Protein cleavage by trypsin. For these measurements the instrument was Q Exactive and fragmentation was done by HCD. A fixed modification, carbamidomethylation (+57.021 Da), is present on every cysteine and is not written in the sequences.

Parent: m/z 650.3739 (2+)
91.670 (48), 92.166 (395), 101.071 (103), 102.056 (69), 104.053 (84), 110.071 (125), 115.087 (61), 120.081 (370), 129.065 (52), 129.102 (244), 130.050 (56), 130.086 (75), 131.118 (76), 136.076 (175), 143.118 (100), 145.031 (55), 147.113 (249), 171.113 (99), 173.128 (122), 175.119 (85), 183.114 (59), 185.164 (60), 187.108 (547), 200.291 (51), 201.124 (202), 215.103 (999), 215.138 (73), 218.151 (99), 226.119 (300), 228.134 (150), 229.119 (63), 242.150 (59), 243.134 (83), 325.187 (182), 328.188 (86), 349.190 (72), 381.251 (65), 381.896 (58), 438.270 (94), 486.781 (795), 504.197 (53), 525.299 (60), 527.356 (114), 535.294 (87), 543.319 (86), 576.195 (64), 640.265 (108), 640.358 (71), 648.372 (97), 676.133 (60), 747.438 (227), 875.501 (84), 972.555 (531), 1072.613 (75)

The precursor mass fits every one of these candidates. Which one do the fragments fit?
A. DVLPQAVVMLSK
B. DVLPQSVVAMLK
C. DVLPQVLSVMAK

C, namely DVLPQVLSVMAK. b and y ions with a match: 8 for A, 8 for B and 12 for C.

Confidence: almost certain
Peak annotations:
y1	147.113
y2	218.151
y3	349.190
y5	535.294
y6	648.372
y7	747.438
y8	875.501
y9	972.555
y9++	486.781
y10++	543.319
b2	215.103
b3	328.188
y1-H2O	129.102
y1-NH3	130.086
y2-NH3	201.124
a2	187.108
PQ internal	226.119
QV internal	228.134
PQV internal	325.187
VLPQ internal	438.270
imm(Q)	101.071
imm(M)	104.053